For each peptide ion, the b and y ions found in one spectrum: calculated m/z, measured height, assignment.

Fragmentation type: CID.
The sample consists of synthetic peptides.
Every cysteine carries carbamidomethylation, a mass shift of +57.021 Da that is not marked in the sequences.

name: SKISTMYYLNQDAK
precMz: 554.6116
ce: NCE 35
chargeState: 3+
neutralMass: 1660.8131
masses: [165.113, 167.092, 216.134, 218.150, 231.121, 259.153, 288.143, 324.673, 329.218, 333.177, 344.685, 406.205, 416.250, 426.217, 461.235, 487.736, 507.748, 517.298, 544.278, 573.268, 575.278, 601.300, 623.792, 648.339, 665.329, 667.308, 688.362, 722.842, 723.850, 758.361, 787.898, 811.402, 851.426, 974.465, 1014.489, 1087.549, 1145.530, 1201.592, 1329.651]
heights: [0.01, 0.02, 0.14, 0.08, 0.02, 0.03, 0.11, 0.08, 0.12, 0.12, 0.17, 0.20, 0.16, 0.53, 0.25, 0.53, 0.38, 0.29, 0.49, 0.12, 1.00, 0.15, 0.24, 0.44, 0.18, 0.21, 0.68, 0.22, 0.44, 0.53, 0.18, 0.35, 0.33, 0.21, 0.05, 0.03, 0.01, 0.01, 0.01]
assignment: ["b3^2+", "y3^2+", "b2", "y2", "y4^2+", "b5^2+", "y5^2+", "b6^2+", "b3", "y3", "y6^2+", "b7^2+", "b4", "y7^2+", "y4", "b8^2+", "y8^2+", "b5", "b9^2+", "y9^2+", "y5", "b10^2+", "y10^2+", "b6", "b11^2+", "y11^2+", "y6", "b12^2+", "y12^2+", "b13^2+", "y13^2+", "b7", "y7", "b8", "y8", "b9", "y9", "b10", "b11"]

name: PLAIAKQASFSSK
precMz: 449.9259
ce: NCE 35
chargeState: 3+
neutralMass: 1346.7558
masses: [147.113, 161.092, 211.144, 234.145, 278.142, 282.181, 297.702, 313.661, 321.177, 361.732, 377.690, 395.265, 397.250, 440.766, 441.738, 466.302, 468.245, 477.256, 514.300, 533.798, 555.277, 569.317, 594.397, 601.332, 625.859, 626.314, 722.456, 754.373, 793.493, 880.525, 882.468, 953.505, 1027.594]
heights: [0.03, 0.01, 0.10, 0.01, 0.01, 0.07, 0.01, 0.01, 0.04, 0.02, 0.04, 0.06, 0.04, 0.37, 0.12, 0.07, 0.04, 0.09, 0.01, 0.11, 0.08, 1.00, 0.08, 0.04, 0.41, 0.41, 0.01, 0.05, 0.01, 0.01, 0.01, 0.01, 0.01]
assignment: ["y1", "y3^2+", "b2", "y2", "y5^2+", "b3", "b6^2+", "y6^2+", "y3", "b7^2+", "y7^2+", "b4", "b8^2+", "b9^2+", "y8^2+", "b5", "y4", "y9^2+", "b10^2+", "y10^2+", "y5", "y11^2+", "b6", "b12^2+", "y12^2+", "y6", "b7", "y7", "b8", "b9", "y8", "y9", "b10"]

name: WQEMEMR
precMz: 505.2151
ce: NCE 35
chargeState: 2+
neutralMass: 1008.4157
masses: [175.119, 306.159, 315.145, 348.146, 412.175, 435.202, 444.188, 566.242, 575.228, 695.285, 704.271, 823.344, 835.311]
heights: [0.04, 0.16, 0.32, 0.01, 0.03, 0.07, 0.11, 0.16, 0.03, 1.00, 0.06, 0.08, 0.03]
assignment: ["y1", "y2", "b2", "y5^2+", "y6^2+", "y3", "b3", "y4", "b4", "y5", "b5", "y6", "b6"]

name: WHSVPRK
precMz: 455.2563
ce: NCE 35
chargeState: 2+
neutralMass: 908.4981
masses: [147.113, 250.171, 303.214, 304.153, 324.146, 362.217, 382.204, 400.267, 411.178, 499.335, 510.246, 586.367, 607.299, 723.426, 763.400]
heights: [0.01, 0.01, 0.02, 0.01, 0.86, 0.17, 0.26, 0.14, 0.11, 0.11, 0.06, 1.00, 0.01, 0.03, 0.02]
assignment: ["y1", "y4^2+", "y2", "b5^2+", "b2", "y6^2+", "b6^2+", "y3", "b3", "y4", "b4", "y5", "b5", "y6", "b6"]

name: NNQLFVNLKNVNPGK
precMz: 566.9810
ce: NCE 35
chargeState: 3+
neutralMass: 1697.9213
masses: [204.134, 208.119, 229.093, 301.187, 357.152, 378.722, 415.230, 435.264, 470.236, 492.285, 514.298, 536.301, 541.819, 593.322, 615.354, 617.304, 628.341, 642.857, 671.896, 699.878, 716.373, 735.925, 748.404, 756.436, 776.915, 792.946, 830.416, 869.520, 943.500, 983.563, 1071.595, 1082.632, 1284.706, 1398.749]
heights: [0.01, 0.01, 0.08, 0.03, 0.10, 0.02, 0.02, 0.03, 0.07, 0.10, 0.02, 0.01, 0.36, 0.01, 0.47, 0.03, 0.05, 0.01, 1.00, 0.03, 0.01, 0.48, 0.01, 0.02, 0.01, 0.03, 0.01, 0.01, 0.01, 0.01, 0.01, 0.01, 0.01, 0.01]
assignment: ["y2", "y4^2+", "b2", "y3", "b3", "y7^2+", "y4", "y8^2+", "b4", "y9^2+", "y5", "b9^2+", "y10^2+", "b10^2+", "y11^2+", "b5", "y6", "b11^2+", "y12^2+", "b12^2+", "b6", "y13^2+", "b13^2+", "y7", "b14^2+", "y14^2+", "b7", "y8", "b8", "y9", "b9", "y10", "b11", "b12"]

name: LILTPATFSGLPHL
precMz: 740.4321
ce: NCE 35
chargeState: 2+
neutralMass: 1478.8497
masses: [227.175, 269.161, 340.259, 366.214, 385.713, 441.307, 479.298, 520.282, 536.319, 538.360, 570.806, 609.397, 623.351, 627.348, 674.885, 683.890, 710.445, 770.420, 857.513, 871.467, 942.504, 944.545, 1001.567, 1039.557, 1114.651, 1140.605, 1211.703, 1253.689]
heights: [0.05, 0.01, 0.05, 0.07, 0.01, 0.21, 0.03, 0.18, 0.04, 0.01, 0.09, 0.02, 0.07, 0.13, 0.03, 0.01, 0.03, 0.06, 0.03, 0.05, 0.02, 0.03, 0.03, 1.00, 0.09, 0.23, 0.01, 0.18]
assignment: ["b2", "y2", "b3", "y3", "y7^2+", "b4", "y4", "y10^2+", "y5", "b5", "y11^2+", "b6", "y6", "y12^2+", "b13^2+", "y13^2+", "b7", "y7", "b8", "y8", "y9", "b9", "b10", "y10", "b11", "y11", "b12", "y12"]

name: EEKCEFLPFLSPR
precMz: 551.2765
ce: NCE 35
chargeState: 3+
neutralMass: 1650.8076
masses: [175.119, 180.106, 194.097, 236.648, 259.092, 272.172, 274.113, 310.182, 338.634, 358.708, 359.204, 387.187, 412.168, 415.250, 468.710, 472.288, 488.784, 517.237, 590.771, 619.356, 633.321, 647.313, 676.261, 690.829, 697.368, 716.409, 761.890, 823.329, 829.493, 936.413, 976.561, 1033.466, 1180.534]
heights: [0.01, 0.01, 0.01, 0.01, 0.01, 0.01, 0.01, 0.01, 0.01, 1.00, 1.00, 0.01, 0.01, 0.05, 0.16, 0.09, 0.01, 0.03, 0.04, 0.06, 0.01, 0.07, 0.01, 0.01, 0.01, 0.41, 0.01, 0.03, 0.01, 0.18, 0.01, 0.01, 0.01]
assignment: ["y1", "y3^2+", "b3^2+", "y4^2+", "b2", "y2", "b4^2+", "y5^2+", "b5^2+", "y6^2+", "y3", "b3", "b6^2+", "y7^2+", "b7^2+", "y4", "y8^2+", "b8^2+", "b9^2+", "y5", "y10^2+", "b10^2+", "b5", "b11^2+", "y11^2+", "y6", "y12^2+", "b6", "y7", "b7", "y8", "b8", "b9"]

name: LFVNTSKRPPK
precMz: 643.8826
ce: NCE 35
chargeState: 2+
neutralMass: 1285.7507
masses: [244.166, 261.160, 313.211, 341.218, 360.228, 407.251, 464.272, 474.271, 497.319, 513.806, 522.303, 570.830, 575.319, 587.341, 625.414, 662.351, 712.446, 790.446, 813.494, 927.537, 946.547, 1026.605, 1043.600, 1140.652, 1173.674]
heights: [0.11, 0.30, 0.02, 0.50, 0.08, 0.05, 0.35, 0.09, 0.49, 1.00, 0.03, 0.14, 0.09, 0.35, 0.63, 0.04, 0.46, 0.08, 0.39, 0.51, 0.77, 0.28, 0.04, 0.02, 0.01]
assignment: ["y2", "b2", "y5^2+", "y3", "b3", "y7^2+", "y8^2+", "b4", "y4", "y9^2+", "b9^2+", "b10^2+", "b5", "y10^2+", "y5", "b6", "y6", "b7", "y7", "y8", "b8", "y9", "b9", "b10", "y10"]

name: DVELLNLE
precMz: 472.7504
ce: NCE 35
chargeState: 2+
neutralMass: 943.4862
masses: [148.060, 215.103, 261.145, 344.145, 375.187, 457.229, 488.271, 570.313, 601.356, 684.356, 730.398, 797.440, 829.467]
heights: [0.11, 0.07, 0.22, 0.10, 0.67, 0.23, 0.15, 1.00, 0.08, 0.23, 0.13, 0.29, 0.01]
assignment: ["y1", "b2", "y2", "b3", "y3", "b4", "y4", "b5", "y5", "b6", "y6", "b7", "y7"]

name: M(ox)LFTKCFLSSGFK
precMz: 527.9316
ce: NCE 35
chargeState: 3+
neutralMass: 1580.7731
masses: [176.105, 261.127, 263.137, 294.181, 319.173, 319.679, 351.203, 393.213, 399.188, 408.195, 438.235, 473.229, 509.243, 537.276, 572.780, 587.800, 637.338, 638.351, 644.807, 661.334, 717.876, 718.341, 785.419, 797.368, 944.437, 945.450, 1057.521]
heights: [0.01, 0.07, 0.02, 0.02, 0.02, 0.02, 0.07, 0.08, 0.08, 0.06, 0.19, 0.08, 1.00, 0.03, 0.06, 0.11, 0.04, 0.12, 0.05, 0.49, 0.06, 0.06, 0.03, 0.03, 0.02, 0.02, 0.01]
assignment: ["y3^2+", "b2", "y5^2+", "y2", "b5^2+", "y6^2+", "y3", "y7^2+", "b6^2+", "b3", "y4", "y8^2+", "b4", "y9^2+", "b9^2+", "y10^2+", "b5", "y6", "b11^2+", "y11^2+", "y12^2+", "b12^2+", "y7", "b6", "b7", "y8", "b8"]

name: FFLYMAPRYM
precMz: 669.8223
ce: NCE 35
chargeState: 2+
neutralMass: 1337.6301
masses: [295.144, 313.122, 319.160, 384.680, 408.228, 466.212, 469.223, 513.765, 522.754, 566.276, 571.292, 595.297, 596.288, 637.313, 702.332, 768.353, 773.369, 870.422, 931.416, 1026.523, 1044.500, 1189.586, 1191.569]
heights: [0.28, 0.03, 0.01, 0.01, 0.24, 0.01, 0.03, 0.03, 0.10, 1.00, 0.19, 0.13, 0.04, 0.69, 0.27, 0.61, 0.60, 0.03, 0.48, 0.05, 0.33, 0.02, 0.01]
assignment: ["b2", "y2", "y5^2+", "y6^2+", "b3", "y7^2+", "y3", "b8^2+", "y8^2+", "y4", "b4", "b9^2+", "y9^2+", "y5", "b5", "y6", "b6", "b7", "y7", "b8", "y8", "b9", "y9"]

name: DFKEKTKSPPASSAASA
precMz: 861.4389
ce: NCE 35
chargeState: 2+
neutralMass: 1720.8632
masses: [263.103, 319.161, 391.198, 406.193, 487.251, 493.225, 520.240, 531.285, 564.262, 615.330, 648.335, 658.846, 661.315, 666.344, 702.362, 730.391, 737.880, 749.383, 758.368, 773.399, 803.925, 816.915, 845.400, 877.478, 964.510, 973.495, 1061.563, 1074.543, 1158.615, 1202.638, 1229.652, 1316.684, 1331.680, 1403.717, 1459.775, 1474.754, 1545.791]
heights: [0.01, 0.01, 0.03, 0.01, 0.01, 0.02, 0.13, 0.01, 0.02, 0.03, 0.13, 0.07, 0.08, 0.02, 0.09, 0.14, 0.28, 0.12, 1.00, 0.79, 0.74, 0.76, 0.28, 0.19, 0.35, 0.10, 0.05, 0.22, 0.02, 0.15, 0.11, 0.05, 0.10, 0.02, 0.01, 0.01, 0.01]
assignment: ["b2", "y4", "b3", "y5", "y11^2+", "y6", "b4", "b9^2+", "y7", "b11^2+", "b5", "b12^2+", "y8", "y14^2+", "b13^2+", "y15^2+", "b14^2+", "b6", "y9", "b15^2+", "y16^2+", "b16^2+", "y10", "b7", "b8", "y11", "b9", "y12", "b10", "y13", "b11", "b12", "y14", "b13", "y15", "b14", "b15"]